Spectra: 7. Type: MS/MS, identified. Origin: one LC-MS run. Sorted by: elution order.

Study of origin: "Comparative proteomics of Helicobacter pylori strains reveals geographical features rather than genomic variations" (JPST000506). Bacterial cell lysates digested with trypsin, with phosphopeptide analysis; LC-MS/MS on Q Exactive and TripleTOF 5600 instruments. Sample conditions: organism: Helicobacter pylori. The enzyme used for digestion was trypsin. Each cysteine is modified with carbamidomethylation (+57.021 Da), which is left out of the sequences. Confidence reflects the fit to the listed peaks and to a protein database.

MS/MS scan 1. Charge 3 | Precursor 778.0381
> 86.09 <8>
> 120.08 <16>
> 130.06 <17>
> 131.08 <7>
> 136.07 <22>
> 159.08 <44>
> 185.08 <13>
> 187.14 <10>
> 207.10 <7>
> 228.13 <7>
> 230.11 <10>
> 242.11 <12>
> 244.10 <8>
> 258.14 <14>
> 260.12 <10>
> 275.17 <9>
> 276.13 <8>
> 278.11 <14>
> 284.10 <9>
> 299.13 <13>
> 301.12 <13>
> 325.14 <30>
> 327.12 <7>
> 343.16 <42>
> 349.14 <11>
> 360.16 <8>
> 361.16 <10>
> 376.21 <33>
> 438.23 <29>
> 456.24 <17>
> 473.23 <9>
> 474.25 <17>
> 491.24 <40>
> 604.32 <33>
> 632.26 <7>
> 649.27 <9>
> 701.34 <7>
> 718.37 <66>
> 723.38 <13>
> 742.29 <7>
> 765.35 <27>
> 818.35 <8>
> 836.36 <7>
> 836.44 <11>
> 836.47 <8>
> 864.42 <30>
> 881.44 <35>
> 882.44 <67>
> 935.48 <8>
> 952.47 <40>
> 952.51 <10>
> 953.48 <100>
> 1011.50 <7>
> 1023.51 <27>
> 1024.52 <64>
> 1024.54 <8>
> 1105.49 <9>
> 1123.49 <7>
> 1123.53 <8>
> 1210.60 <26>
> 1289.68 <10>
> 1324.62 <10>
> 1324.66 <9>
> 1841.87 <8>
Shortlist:
* SATTLFGSGWNWAAYNLDTQK as its M+1 isotope	0.90
PTMs: none
Fragment assignments: y(8) isotope = 953.48; y(7) isotope = 882.44; y(6) = 718.37; y(9) isotope = 1024.52; b(4)-H2O = 343.16; y(4) = 491.24; y(8) = 952.47; y(7) = 881.44; y(5) = 604.32; y(3) = 376.21; y(7)-NH3 = 864.42; y(9) = 1023.51; b(5)-H2O = 456.24; b(11)-NH3 = 1105.49; y(4)-H2O = 473.23; Imm-L/I = 86.09; y(6)-NH3 = 701.34

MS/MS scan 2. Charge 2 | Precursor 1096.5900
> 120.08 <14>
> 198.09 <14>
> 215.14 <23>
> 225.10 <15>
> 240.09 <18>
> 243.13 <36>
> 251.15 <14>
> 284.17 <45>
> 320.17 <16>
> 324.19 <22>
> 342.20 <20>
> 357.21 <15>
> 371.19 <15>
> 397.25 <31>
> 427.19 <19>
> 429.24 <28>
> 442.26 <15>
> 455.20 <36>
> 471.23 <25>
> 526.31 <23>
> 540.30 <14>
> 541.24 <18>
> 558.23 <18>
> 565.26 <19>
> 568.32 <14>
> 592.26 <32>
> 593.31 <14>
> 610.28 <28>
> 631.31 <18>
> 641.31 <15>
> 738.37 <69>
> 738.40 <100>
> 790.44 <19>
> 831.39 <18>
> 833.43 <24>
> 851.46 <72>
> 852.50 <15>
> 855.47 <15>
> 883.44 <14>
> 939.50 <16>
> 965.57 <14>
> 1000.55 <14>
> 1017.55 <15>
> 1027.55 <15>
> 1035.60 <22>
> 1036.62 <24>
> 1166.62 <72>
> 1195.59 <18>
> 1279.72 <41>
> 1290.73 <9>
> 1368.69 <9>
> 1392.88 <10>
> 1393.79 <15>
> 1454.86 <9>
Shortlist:
* ELVQQSDLIMALLPDELHK	0.90
PTMs: none | Precursor error: +4.4 ppm | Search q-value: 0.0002 | Organism: Helicobacter pylori
Fragment assignments: y(10) = 1166.62; y(7) = 851.46; y(6) = 738.37; y(2) = 284.17; y(11) = 1279.72; y(3) = 397.25; a(2) = 215.14; b(3)-H2O = 324.19; y(9) = 1035.60; b(3) = 342.20; y(9)-H2O = 1017.55

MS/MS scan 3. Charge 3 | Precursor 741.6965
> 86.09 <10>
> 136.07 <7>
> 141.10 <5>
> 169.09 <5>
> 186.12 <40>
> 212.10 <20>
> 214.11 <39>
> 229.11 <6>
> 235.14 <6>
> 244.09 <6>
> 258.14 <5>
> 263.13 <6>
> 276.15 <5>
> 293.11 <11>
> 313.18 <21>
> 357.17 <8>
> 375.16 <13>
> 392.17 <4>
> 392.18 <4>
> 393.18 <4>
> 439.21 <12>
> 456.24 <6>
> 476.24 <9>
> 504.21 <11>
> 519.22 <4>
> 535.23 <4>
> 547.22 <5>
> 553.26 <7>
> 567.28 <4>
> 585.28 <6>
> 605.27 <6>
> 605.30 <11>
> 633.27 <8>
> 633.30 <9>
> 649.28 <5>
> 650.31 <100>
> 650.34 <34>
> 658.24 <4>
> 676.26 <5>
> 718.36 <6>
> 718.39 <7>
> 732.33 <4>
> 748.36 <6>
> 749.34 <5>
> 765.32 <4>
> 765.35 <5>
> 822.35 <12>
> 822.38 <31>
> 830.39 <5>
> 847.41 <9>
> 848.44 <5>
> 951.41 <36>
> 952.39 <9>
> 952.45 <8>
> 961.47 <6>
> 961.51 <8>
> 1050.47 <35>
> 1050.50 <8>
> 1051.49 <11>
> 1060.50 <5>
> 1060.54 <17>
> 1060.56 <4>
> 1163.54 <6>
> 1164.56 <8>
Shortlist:
* NVVYEIENVLVEGDPNYEK	0.99
PTMs: none | Precursor error: -3.0 ppm | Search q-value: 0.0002 | Organism: Helicobacter pylori
Fragment assignments: y(5) = 650.31; y(8) = 951.41; y(9) = 1050.47; y(7) = 822.38; b(9) = 1060.54; y(3) = 439.21; internal PNYE = 504.21; b(5) = 605.30; b(7) = 847.41; b(4) = 476.24; y(5)-NH3 = 633.30; b(6) = 718.39; y(4) = 553.26; b(8) = 961.47; y(10) = 1163.54; b(7)-NH3 = 830.39; y(6) = 765.35; internal VYE = 392.18

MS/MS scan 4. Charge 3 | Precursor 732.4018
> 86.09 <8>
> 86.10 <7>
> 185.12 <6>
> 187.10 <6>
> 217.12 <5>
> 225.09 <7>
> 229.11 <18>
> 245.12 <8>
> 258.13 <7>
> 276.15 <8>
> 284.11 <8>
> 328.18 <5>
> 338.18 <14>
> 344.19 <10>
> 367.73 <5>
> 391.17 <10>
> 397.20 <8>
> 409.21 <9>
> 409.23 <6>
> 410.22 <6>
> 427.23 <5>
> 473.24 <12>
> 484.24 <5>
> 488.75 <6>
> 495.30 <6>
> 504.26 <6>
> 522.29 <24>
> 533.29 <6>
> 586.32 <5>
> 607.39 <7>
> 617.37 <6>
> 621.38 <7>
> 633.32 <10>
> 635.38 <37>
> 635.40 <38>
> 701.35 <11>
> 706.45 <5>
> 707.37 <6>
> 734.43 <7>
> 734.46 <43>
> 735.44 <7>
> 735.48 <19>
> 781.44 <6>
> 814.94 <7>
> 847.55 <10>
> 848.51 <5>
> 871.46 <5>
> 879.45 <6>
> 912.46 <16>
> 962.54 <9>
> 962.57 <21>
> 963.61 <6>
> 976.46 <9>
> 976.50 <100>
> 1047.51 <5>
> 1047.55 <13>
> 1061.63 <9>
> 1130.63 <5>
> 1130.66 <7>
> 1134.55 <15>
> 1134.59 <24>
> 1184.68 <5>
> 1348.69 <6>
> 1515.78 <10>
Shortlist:
* SHIALLVLDVSAPFVELDEK	0.99
PTMs: none | Precursor error: -2.3 ppm | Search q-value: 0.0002 | Organism: Helicobacter pylori
Fragment assignments: y(8) = 976.50; b(7) = 734.46; b(6) = 635.38; b(9) = 962.57; y(10) = 1134.55; b(3) = 338.18; y(9) = 1047.55; internal PFVE = 473.24; internal PFVELD = 701.35; y(5) = 633.32; y(3) = 391.17; internal PFV = 344.19; b(8) = 847.55; b(10) = 1061.63; y(2) = 276.15; Imm-L/I = 86.10; b(11)-H2O = 1130.66; y(8)++ = 488.75; y(4) = 504.26; b(6)-H2O = 617.37; y(7) = 879.45; y(12) = 1348.69; b(7)++ = 367.73

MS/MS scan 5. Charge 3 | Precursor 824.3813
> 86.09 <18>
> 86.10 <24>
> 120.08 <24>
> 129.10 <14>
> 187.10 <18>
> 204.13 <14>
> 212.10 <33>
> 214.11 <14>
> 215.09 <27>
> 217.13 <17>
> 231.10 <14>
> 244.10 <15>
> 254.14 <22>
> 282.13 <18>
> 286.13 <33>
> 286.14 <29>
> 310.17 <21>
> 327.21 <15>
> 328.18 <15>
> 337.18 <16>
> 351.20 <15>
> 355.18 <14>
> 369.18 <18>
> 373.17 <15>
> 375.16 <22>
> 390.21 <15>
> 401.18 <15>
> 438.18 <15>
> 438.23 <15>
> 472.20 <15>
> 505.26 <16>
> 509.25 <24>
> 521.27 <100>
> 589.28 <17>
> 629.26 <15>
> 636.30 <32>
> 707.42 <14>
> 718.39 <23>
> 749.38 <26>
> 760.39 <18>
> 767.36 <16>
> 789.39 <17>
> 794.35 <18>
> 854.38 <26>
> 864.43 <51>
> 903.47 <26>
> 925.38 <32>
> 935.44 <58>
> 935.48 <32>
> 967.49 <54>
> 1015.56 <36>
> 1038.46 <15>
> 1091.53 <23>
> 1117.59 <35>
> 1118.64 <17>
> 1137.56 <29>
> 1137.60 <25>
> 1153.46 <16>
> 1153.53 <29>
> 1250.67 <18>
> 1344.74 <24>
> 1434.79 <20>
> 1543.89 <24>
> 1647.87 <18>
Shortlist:
* FTLGDMEMLDVEGVANIDPNYK	0.90
PTMs: none | Precursor error: -7.1 ppm | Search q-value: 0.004 | Organism: Helicobacter pylori
Fragment assignments: y(4) = 521.27; b(8) = 925.38; y(5) = 636.30; y(21)-H2O++ = 1153.53; internal LGD = 286.14; y(6) = 749.38; Imm-F = 120.08; y(2) = 310.17; b(7) = 794.35; b(9) = 1038.46

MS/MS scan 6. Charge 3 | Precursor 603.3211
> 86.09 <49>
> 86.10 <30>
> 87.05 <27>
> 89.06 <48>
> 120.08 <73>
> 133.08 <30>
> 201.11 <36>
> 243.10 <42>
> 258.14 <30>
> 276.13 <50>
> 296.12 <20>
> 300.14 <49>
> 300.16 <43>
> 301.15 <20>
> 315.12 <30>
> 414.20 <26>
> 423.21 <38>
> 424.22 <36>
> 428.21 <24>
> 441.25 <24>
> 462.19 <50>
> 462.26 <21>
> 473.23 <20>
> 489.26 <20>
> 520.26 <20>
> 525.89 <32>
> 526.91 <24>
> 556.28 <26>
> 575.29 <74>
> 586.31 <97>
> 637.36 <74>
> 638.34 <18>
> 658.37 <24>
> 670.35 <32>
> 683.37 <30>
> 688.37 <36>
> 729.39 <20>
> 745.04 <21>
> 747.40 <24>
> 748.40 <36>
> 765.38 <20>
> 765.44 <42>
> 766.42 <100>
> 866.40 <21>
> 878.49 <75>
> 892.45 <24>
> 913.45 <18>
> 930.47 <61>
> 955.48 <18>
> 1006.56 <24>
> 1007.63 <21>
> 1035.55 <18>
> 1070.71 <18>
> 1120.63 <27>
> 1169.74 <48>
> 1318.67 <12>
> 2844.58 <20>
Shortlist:
* FQDALINQIQTIFEK	0.99
PTMs: none | Precursor error: -5.6 ppm | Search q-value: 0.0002
Fragment assignments: y(7) = 878.49; b(5) = 575.29; y(5) = 637.36; b(8) = 930.47; b(2) = 276.13; b(4) = 462.19; Imm-L/I = 86.09; y(6)-NH3 = 748.40; b(6) = 688.37; b(6)-H2O = 670.35; y(2)-H2O = 258.14; y(6)-H2O = 747.40; y(8) = 1006.56; b(8)-NH3 = 913.45

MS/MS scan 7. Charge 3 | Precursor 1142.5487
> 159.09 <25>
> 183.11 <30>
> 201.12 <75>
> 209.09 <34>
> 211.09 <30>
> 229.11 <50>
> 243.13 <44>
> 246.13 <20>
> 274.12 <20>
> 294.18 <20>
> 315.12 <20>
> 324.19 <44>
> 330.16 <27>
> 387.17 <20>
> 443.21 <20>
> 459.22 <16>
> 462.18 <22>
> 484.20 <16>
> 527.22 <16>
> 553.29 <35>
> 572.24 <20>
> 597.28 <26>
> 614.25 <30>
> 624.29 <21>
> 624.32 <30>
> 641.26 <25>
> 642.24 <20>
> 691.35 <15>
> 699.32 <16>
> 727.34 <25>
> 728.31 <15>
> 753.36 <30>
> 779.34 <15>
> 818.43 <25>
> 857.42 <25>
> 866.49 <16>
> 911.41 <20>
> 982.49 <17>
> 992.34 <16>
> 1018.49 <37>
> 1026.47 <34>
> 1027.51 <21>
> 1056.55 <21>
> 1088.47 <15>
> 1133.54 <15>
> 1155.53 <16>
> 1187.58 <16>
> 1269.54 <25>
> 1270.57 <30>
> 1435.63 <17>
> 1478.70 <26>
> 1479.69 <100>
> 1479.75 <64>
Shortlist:
* EVLESWANAEWFLNKEPLNECIEACVFK	0.90
PTMs: only the fixed ones | Precursor error: +3.9 ppm | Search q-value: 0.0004 | Organism: Helicobacter pylori
Fragment assignments: y(12) = 1479.69; y(4) = 553.29; y(8) = 1026.47; y(6) = 753.36; y(5) = 624.32; y(10) = 1269.54; y(2) = 294.18; b(8)-H2O = 911.41; y(16)++ = 982.49; y(9) = 1155.53